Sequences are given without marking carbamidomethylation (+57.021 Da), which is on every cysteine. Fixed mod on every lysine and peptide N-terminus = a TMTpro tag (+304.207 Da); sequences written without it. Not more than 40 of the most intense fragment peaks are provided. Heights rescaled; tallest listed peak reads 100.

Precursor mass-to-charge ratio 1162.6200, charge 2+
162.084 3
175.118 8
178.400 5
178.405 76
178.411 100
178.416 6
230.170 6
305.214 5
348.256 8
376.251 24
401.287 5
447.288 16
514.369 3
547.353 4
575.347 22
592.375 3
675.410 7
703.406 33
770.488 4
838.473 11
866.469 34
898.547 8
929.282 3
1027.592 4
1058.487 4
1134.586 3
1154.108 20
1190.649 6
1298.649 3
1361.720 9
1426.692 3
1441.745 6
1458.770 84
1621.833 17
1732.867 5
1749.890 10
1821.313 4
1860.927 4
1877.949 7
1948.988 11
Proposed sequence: AAQQYPGNYEQQQILIR
ID confidence: 0.99
Runners-up: nothing close
PTMs: only the fixed ones
Calculated mass: 2323.2245 Da
Precursor mass error: +0.4 ppm
Matched intensity: 64%
Bonds covered: 13 of 16
Protein: Golgi resident protein GCP60 (ACBD3, Q9H3P7)
Neutral mass: 2323.225 Da
Specificity: one end was not made by the enzyme
Order not shown by the fragments: G7-N8
What each peak is:
| m/z | ion |
|---|---|
| 175.118 | y1+ |
| 305.214 | whole tag |
| 348.256 | a1+ |
| 376.251 | b1+ |
| 401.287 | y3+ |
| 447.288 | b2+ |
| 514.369 | y4+ |
| 547.353 | a3+ |
| 575.347 | b3+ |
| 675.410 | a4+ |
| 703.406 | b4+ |
| 770.488 | y6+ |
| 838.473 | a5+ |
| 866.469 | b5+ |
| 898.547 | y7+ |
| 1027.592 | y8+ |
| 1134.586 | b8+ |
| 1154.108 | parent-NH3++ |
| 1190.649 | y9+ |
| 1361.720 | y11+ |
| 1426.692 | b10+ |
| 1441.745 | y12-NH3+ |
| 1458.770 | y12+ |
| 1621.833 | y13+ |
| 1732.867 | y14-NH3+ |
| 1749.890 | y14+ |
| 1860.927 | y15-NH3+ |
| 1877.949 | y15+ |
| 1948.988 | y16+ |

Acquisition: organism=Homo sapiens. Conditions of this sample: strain: HCT116; material: cell lysate; extract: soluble fraction after 48-58 °C heat gradient; multiplexed treatments: water control, O-acetyl-ADP-ribose, ADP-ribose, nicotinamide, NAD, AMP (1 mM each). The digestion used trypsin. Instrument = Orbitrap Fusion Lumos; fragmentation = HCD.